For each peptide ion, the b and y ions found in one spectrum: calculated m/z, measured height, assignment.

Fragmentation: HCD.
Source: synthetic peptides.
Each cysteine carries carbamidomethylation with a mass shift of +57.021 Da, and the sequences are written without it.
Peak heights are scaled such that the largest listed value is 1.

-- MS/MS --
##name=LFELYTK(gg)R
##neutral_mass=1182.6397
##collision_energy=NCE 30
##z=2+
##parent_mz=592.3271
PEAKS
175.119 | 0.400 [y1+]
261.160 | 0.610 [b2+]
390.202 | 0.370 [b3+]
417.257 | 0.150 [y2+]
518.305 | 0.370 [y3+]
535.785 | 0.170 [y7++]
681.368 | 0.810 [y4+]
794.452 | 0.570 [y5+]
923.495 | 1.000 [y6+]
1070.563 | 0.270 [y7+]

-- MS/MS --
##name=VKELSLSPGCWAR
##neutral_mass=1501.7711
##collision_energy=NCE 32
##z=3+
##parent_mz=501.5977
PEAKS
175.119 | 0.110 [y1+]
228.171 | 0.040 [b2+]
246.156 | 0.060 [y2+]
296.637 | 0.030 [y4++]
357.213 | 0.050 [b3+]
373.674 | 0.970 [y6++]
379.226 | 0.040 [b7++]
417.190 | 0.090 [y7++]
432.235 | 0.180 [y3+]
470.297 | 0.030 [b4+]
557.329 | 0.090 [b5+]
592.266 | 0.220 [y4+]
649.287 | 0.660 [y5+]
670.413 | 0.120 [b6+]
702.359 | 0.010 [y12++]
746.340 | 1.000 [y6+]
757.445 | 0.080 [b7+]
833.372 | 0.120 [y7+]

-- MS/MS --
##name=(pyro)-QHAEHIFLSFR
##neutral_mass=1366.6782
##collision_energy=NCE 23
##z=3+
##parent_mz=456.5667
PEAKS
175.119 | 0.030 [y1+]
249.098 | 0.230 [b2+]
293.622 | 0.260 [b5++]
320.135 | 0.070 [b3+]
322.187 | 0.050 [y2+]
335.190 | 0.060 [y5++]
350.164 | 0.360 [b6++]
391.732 | 0.080 [y6++]
409.219 | 0.380 [y3+]
423.698 | 0.270 [b7++]
449.178 | 0.100 [b4+]
460.261 | 0.090 [y7++]
480.240 | 0.070 [b8++]
522.303 | 0.650 [y4+]
523.756 | 0.020 [b9++]
524.782 | 0.080 [y8++]
560.301 | 0.400 [y9++]
586.237 | 0.790 [b5+]
669.372 | 1.000 [y5+]
699.321 | 0.180 [b6+]
782.456 | 0.110 [y6+]
846.389 | 0.070 [b7+]

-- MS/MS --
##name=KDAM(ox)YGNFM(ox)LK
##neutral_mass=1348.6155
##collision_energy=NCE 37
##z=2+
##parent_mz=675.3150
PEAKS
147.113 | 1.000 [y1+]
244.129 | 0.488 [b2+]
260.197 | 0.708 [y2+]
315.166 | 0.244 [b3+]
341.647 | 0.049 [b6++]
398.668 | 0.073 [b7++]
407.232 | 0.390 [y3+]
462.202 | 0.122 [b4+]
472.203 | 0.220 [b8++]
554.301 | 0.195 [y4+]
625.265 | 0.146 [b5+]
668.344 | 0.098 [y5+]
682.286 | 0.098 [b6+]
725.365 | 0.342 [y6+]
796.329 | 0.561 [b7+]
888.428 | 0.293 [y7+]
943.398 | 0.366 [b8+]
1090.433 | 0.049 [b9+]
1106.501 | 0.049 [y9+]
1221.528 | 0.049 [y10+]

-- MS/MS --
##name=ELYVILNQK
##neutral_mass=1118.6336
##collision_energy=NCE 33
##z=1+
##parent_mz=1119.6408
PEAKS
147.113 | 0.020 [y1+]
243.134 | 0.340 [b2+]
275.171 | 0.120 [y2+]
389.214 | 0.570 [y3+]
406.197 | 1.000 [b3+]
502.298 | 0.640 [y4+]
505.266 | 0.980 [b4+]
615.382 | 0.380 [y5+]
618.350 | 0.460 [b5+]
714.451 | 0.130 [y6+]
731.434 | 0.120 [b6+]
845.477 | 0.030 [b7+]
877.514 | 0.090 [y7+]
973.535 | 0.050 [b8+]

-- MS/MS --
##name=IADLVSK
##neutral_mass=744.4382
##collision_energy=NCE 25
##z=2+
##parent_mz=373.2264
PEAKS
147.113 | 0.030 [y1+]
185.128 | 0.200 [b2+]
234.145 | 0.180 [y2+]
300.155 | 0.100 [b3+]
333.213 | 0.070 [y3+]
446.297 | 0.100 [y4+]
561.324 | 0.580 [y5+]
632.361 | 1.000 [y6+]

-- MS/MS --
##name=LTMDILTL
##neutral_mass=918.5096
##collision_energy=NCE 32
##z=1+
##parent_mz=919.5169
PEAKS
215.139 | 0.490 [b2+]
233.150 | 0.080 [y2+]
346.180 | 0.030 [b3+]
346.234 | 0.010 [y3+]
461.206 | 1.000 [b4+]
574.291 | 0.270 [b5+]
687.375 | 0.040 [b6+]
788.422 | 0.020 [b7+]

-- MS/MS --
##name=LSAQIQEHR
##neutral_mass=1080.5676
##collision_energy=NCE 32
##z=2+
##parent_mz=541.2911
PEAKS
175.119 | 0.260 [y1+]
201.123 | 0.340 [b2+]
272.160 | 0.040 [b3+]
312.178 | 0.430 [y2+]
341.685 | 0.060 [y5++]
400.219 | 0.270 [b4+]
405.714 | 0.160 [y6++]
441.220 | 0.730 [y3+]
484.749 | 0.650 [y8++]
513.303 | 0.050 [b5+]
569.279 | 0.960 [y4+]
682.363 | 1.000 [y5+]
810.422 | 0.440 [y6+]
881.459 | 0.530 [y7+]
907.463 | 0.020 [b8+]
968.491 | 0.350 [y8+]

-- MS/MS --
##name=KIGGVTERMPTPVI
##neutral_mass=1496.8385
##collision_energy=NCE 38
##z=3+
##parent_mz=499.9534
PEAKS
132.102 | 1.000 [y1+]
231.170 | 0.062 [y2+]
242.186 | 0.139 [b2+]
299.208 | 0.062 [b3+]
328.223 | 0.092 [y3+]
356.229 | 0.077 [b4+]
421.248 | 0.308 [b8++]
455.298 | 0.139 [b5+]
486.768 | 0.400 [b9++]
535.295 | 0.139 [b10++]
556.345 | 0.015 [b6+]
571.816 | 0.492 [y10++]
585.819 | 0.954 [b11++]
634.345 | 0.077 [b12++]
683.879 | 0.046 [b13++]
685.388 | 0.015 [b7+]
972.530 | 0.046 [b9+]
1142.624 | 0.031 [y10+]
1170.630 | 0.031 [b11+]

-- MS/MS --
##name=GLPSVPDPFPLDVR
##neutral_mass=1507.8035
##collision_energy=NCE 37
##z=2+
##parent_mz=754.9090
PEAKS
171.113 | 0.020 [b2+]
175.119 | 0.040 [y1+]
268.166 | 0.020 [b3+]
274.187 | 0.370 [y2+]
355.198 | 0.010 [b4+]
454.266 | 0.010 [b5+]
599.351 | 0.110 [y5+]
746.420 | 0.010 [y6+]
843.472 | 1.000 [y7+]
958.499 | 0.030 [y8+]
1055.552 | 0.290 [y9+]
1241.652 | 0.020 [y11+]